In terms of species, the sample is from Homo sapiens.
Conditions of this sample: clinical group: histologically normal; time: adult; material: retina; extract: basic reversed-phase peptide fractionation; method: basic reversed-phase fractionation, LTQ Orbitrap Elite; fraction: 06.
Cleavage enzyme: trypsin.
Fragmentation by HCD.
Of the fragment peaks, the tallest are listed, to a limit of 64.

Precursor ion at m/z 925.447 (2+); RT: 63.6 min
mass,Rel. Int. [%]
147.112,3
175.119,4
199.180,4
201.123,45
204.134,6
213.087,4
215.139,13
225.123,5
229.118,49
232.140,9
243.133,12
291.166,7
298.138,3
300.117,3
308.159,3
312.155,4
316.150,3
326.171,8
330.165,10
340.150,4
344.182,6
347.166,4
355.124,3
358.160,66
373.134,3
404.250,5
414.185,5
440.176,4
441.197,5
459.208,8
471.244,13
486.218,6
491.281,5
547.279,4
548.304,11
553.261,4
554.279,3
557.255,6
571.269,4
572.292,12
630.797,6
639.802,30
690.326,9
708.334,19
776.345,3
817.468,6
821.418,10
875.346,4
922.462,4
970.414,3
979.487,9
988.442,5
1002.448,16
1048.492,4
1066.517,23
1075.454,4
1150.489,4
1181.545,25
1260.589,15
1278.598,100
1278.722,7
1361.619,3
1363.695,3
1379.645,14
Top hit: DLELTPN(deam)SGTLC(cam)GSLSGK, secure
Modifications: deamidation on N7 and carbamidomethylation on C12 | Molecular formula: C76H128N20O31S | Matched intensity: 79% | Bonds covered: 16 of 17 | Taxon: Homo sapiens | Neutral mass: 1848.879 Da | Order not shown by the fragments: D1-L2
Assignments:
y1: 147.112
a2: 201.123
y2: 204.134
internal PN(deam): 213.087
internal LT: 215.139
internal LE-H2O: 225.123
b2: 229.118
internal LE: 243.133
y3: 291.166
internal PN(deam)S: 300.117
internal ELT-H2O: 326.171
a3: 330.165
b3-H2O: 340.150
internal ELT: 344.182
b3: 358.160
y4: 404.250
b4: 471.244
y5: 491.281
y6: 548.304
b5-H2O: 554.279
internal PN(deam)SGTL: 571.269
b5: 572.292
y13-H2O^2+: 630.797
y13^2+: 639.802
y14^2+: 690.326
y7: 708.334
y8: 821.418
y9: 922.462
y10: 979.487
y11: 1066.517
y12: 1181.545
y13-H2O: 1260.589
y13: 1278.598
y14: 1379.645